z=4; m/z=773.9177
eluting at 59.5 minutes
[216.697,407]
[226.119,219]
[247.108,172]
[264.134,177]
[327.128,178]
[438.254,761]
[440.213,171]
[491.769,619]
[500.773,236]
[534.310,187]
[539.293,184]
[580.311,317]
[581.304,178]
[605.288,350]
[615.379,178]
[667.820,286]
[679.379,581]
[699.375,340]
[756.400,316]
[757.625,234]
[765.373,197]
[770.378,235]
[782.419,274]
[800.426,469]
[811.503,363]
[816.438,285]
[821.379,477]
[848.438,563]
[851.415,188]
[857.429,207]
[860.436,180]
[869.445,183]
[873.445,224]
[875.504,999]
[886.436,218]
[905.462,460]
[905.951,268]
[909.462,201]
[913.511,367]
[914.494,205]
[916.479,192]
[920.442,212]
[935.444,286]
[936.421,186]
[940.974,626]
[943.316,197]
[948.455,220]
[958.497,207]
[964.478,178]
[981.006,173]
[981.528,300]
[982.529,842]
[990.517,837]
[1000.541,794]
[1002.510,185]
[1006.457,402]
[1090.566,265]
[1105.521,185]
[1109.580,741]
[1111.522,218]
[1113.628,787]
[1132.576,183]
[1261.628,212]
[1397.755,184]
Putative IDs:
1. VTDRNITLSLVANPSHLEAADPVVM[+15.9949]GKTK | near certain
Mods: oxidation on M25; Calculated monoisotopic mass: 3091.6336 Da; Error: +2.6 ppm; Matched intensity: 58%; Bond coverage: 14 of 28; Protein match: 2-oxoglutarate dehydrogenase complex component E1 (Ogdh, Q60597); Position in protein: 361-389; Residues whose order the peaks leave open: V1-I6, P14-S15, H16-L17, E18-A20, P22-V23, M25-K29
Assigned peaks:
[216.697,407] n/a
[226.119,219] n/a
[247.108,172] n/a
[264.134,177] n/a
[327.128,178] n/a
[438.254,761] y(8) 2+
[440.213,171] n/a
[491.769,619] b(9)-H2O 2+
[500.773,236] b(9) 2+
[534.310,187] n/a
[539.293,184] n/a
[580.311,317] y(5)
[581.304,178] n/a
[605.288,350] n/a
[615.379,178] y(6)-CH4SO
[667.820,286] n/a
[679.379,581] y(6)
[699.375,340] b(6)
[756.400,316] y(14) 2+
[757.625,234] n/a
[765.373,197] n/a
[770.378,235] n/a
[782.419,274] b(7)-H2O
[800.426,469] b(7)
[811.503,363] y(8)-CH4SO
[816.438,285] y(16)-CH4SO 2+
[821.379,477] n/a
[848.438,563] y(16) 2+
[851.415,188] n/a
[857.429,207] n/a
[860.436,180] n/a
[869.445,183] n/a
[873.445,224] n/a
[875.504,999] y(8)
[886.436,218] n/a
[905.462,460] y(17) 2+
[905.951,268] n/a
[909.462,201] n/a
[913.511,367] b(8)
[914.494,205] n/a
[916.479,192] n/a
[920.442,212] n/a
[935.444,286] n/a
[936.421,186] n/a
[940.974,626] y(18) 2+
[943.316,197] n/a
[948.455,220] n/a
[958.497,207] n/a
[964.478,178] n/a
[981.006,173] n/a
[981.528,300] n/a
[982.529,842] b(9)-H2O
[990.517,837] y(9)
[1000.541,794] b(9)
[1002.510,185] n/a
[1006.457,402] n/a
[1090.566,265] y(21) 2+
[1105.521,185] n/a
[1109.580,741] b(21) 2+
[1111.522,218] n/a
[1113.628,787] b(10)
[1132.576,183] n/a
[1261.628,212] y(12)
[1397.755,184] b(13)

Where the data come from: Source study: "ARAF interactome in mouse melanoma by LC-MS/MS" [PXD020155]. Sample source (organism): Mus musculus. The study asks which proteins bind ARAF in NRAS-mutated mouse melanoma cells. Endogenous ARAF was immunoprecipitated from ARAF-only cells (BRAF and CRAF double knockout, 5 replicates) and from control cells with shRNA knockdown of ARAF (4 replicates). The immune complexes were compared by label-free quantitative LC-MS/MS. The sample: strain: NRAS-mutated mouse melanoma cells; material: cultured melanoma cells; medium: HAM F-12 with 10% fetal bovine serum; extract: anti-ARAF immunoprecipitation, on-bead tryptic digest. Digested with trypsin. Tandem mass spectra were obtained on Q Exactive HF-X by means of HCD fragmentation.